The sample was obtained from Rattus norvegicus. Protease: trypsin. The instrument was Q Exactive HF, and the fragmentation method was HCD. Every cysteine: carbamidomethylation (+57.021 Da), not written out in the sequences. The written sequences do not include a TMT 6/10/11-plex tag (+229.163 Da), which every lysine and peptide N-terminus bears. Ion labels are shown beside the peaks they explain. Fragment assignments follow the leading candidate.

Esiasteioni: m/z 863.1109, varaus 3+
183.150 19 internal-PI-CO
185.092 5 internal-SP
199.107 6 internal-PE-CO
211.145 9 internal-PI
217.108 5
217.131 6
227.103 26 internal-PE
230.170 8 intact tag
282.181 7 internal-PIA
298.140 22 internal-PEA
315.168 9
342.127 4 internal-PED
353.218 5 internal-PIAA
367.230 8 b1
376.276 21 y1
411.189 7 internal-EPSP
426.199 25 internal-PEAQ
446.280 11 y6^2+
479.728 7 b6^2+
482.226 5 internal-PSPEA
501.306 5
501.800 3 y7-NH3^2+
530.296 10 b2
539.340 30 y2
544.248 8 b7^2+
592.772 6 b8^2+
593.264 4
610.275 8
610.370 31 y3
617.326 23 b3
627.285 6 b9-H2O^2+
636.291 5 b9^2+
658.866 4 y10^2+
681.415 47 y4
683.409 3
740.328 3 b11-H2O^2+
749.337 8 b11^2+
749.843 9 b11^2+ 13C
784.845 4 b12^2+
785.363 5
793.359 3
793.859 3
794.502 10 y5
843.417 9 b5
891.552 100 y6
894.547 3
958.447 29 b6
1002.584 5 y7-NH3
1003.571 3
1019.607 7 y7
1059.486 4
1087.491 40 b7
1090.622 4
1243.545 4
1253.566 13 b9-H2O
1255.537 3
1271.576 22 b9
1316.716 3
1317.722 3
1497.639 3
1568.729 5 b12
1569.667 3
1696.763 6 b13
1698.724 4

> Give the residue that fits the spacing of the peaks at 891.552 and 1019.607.
The interval measures 128.055 and matches glutamine (Q), residue mass 128.059.

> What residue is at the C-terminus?
Lysine, symbol K.

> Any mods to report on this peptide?
Nope.

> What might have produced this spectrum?
HYSPEDEPSPEAQPIAAYK
Confidence in the match: confident

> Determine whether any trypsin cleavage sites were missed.
Count: 0.

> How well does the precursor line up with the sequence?
The m/z calculates to 863.1075, so the error is +3.9 ppm.

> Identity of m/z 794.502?
The ion y5 accounts for m/z 794.502: the last 5 residues (IAAYK), charge 1+.